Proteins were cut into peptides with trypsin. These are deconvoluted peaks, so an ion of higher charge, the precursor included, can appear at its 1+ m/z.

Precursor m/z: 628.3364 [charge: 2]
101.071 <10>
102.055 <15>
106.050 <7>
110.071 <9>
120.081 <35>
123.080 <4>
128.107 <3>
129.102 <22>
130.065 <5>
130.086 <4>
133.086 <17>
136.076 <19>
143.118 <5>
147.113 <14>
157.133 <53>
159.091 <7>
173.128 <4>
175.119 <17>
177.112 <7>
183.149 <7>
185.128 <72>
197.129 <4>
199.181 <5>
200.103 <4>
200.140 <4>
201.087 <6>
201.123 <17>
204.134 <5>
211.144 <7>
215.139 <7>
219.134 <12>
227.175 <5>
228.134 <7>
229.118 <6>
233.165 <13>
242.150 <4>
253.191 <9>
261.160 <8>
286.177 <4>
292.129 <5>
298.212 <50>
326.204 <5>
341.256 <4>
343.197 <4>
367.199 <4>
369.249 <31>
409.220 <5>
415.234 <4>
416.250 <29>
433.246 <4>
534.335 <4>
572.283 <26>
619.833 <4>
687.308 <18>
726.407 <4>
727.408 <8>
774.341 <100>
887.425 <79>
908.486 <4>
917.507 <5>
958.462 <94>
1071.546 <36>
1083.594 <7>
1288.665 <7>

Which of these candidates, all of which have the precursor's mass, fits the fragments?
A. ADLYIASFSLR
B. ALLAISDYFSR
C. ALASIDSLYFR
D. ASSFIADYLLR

The answer is B. Looking at matched b and y ions, we get 1 for A, 11 for B, 4 for C and 1 for D.

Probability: 99%
Peaks accounted for: Imm-F (120.081); Imm-Y (136.076); a2 (157.133); internal IS-CO (173.128); y1 (175.119); b2 (185.128); internal LL-CO (199.181); internal IS (201.123); internal LL (227.175); b3 (298.212); a4 (341.256); b4 (369.249); y3 (409.220); y4 (572.283); y5 (687.308); y6 (774.341); y7 (887.425); y8 (958.462); y9 (1071.546)